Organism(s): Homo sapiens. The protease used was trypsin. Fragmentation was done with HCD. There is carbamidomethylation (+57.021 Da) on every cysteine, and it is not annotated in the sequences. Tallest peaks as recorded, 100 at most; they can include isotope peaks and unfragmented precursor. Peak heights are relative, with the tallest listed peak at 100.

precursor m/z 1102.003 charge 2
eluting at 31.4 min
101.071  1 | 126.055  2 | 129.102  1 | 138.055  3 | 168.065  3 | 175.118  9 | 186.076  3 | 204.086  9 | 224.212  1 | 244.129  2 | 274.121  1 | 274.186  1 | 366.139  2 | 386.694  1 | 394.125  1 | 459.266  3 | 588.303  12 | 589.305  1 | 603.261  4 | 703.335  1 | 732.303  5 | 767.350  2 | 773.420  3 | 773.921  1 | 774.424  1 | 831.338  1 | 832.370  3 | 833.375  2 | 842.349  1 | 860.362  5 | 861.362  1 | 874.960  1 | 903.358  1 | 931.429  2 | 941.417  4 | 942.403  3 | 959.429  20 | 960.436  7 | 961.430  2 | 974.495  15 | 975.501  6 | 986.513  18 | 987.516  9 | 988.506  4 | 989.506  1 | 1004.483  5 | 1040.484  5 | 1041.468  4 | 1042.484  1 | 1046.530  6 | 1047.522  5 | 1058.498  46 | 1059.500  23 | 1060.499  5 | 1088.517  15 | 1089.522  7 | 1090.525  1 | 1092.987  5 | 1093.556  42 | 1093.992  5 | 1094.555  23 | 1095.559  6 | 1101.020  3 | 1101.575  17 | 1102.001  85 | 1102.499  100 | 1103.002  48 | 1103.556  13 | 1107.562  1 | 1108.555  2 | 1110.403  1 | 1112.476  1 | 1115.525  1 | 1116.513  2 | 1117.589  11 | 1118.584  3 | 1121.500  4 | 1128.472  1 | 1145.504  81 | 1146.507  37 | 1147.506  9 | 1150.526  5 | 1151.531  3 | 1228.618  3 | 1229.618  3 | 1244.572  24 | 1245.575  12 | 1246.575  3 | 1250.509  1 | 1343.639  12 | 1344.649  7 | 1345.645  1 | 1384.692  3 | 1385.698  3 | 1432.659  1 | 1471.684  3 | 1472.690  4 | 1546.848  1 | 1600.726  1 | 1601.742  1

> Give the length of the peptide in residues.
Peptide length = 19 residues.

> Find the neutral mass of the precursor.
Evaluating 2 × (m/z − 1.00728) gives 2201.991 Da.

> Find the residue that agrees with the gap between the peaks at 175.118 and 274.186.
For a gap of 99.068, the match is valine (V), with residue mass 99.068.

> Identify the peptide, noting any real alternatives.
KDTEEEQVVPSEEDEANVR (confidence 0.99)

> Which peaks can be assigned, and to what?
  175.118 y_1 +R
  274.186 y_2 +V
  459.266 y_4 +AN
  588.303 y_5 +E
  703.335 y_6 +D
  832.370 y_7 +E
  1145.504 y_10 +PSE
  1244.572 y_11 +V
  1343.639 y_12 +V
  244.129 b_2 +KD
  603.261 b_5 +TEE
  732.303 b_6 +E
  860.362 b_7 +Q
  959.429 b_8 +V
  1058.498 b_9 +V
  1128.472 y_10-NH3
  842.349 b_7-H2O
  941.417 b_8-H2O
  942.403 b_8-NH3
  1040.484 b_9-H2O
  1041.468 b_9-NH3
  931.429 a_8
  1092.987 prec-H2O++
  1102.001 prec++
  101.071 Q immonium
  589.305 y_5 M+1
  833.375 y_7 M+1
  861.362 b_7 M+1
  960.436 b_8 M+1
  1059.500 b_9 M+1
  1060.499 b_9 M+2
  1102.499 prec++ M+1
  1103.002 prec++ M+2
  1146.507 y_10 M+1
  1147.506 y_10 M+2
  1245.575 y_11 M+1
  1246.575 y_11 M+2
  1344.649 y_12 M+1
  1345.645 y_12 M+2

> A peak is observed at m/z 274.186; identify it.
That peak, m/z 274.186, is y_2: the last 2 residues (VR), charge 1+.

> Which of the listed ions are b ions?
b2, b5, b6, b7, b8 and b9.

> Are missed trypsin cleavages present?
The enzyme failed to cut after K1, giving a count of 1.

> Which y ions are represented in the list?
y1, y2, y4, y5, y6, y7, y10, y11 and y12.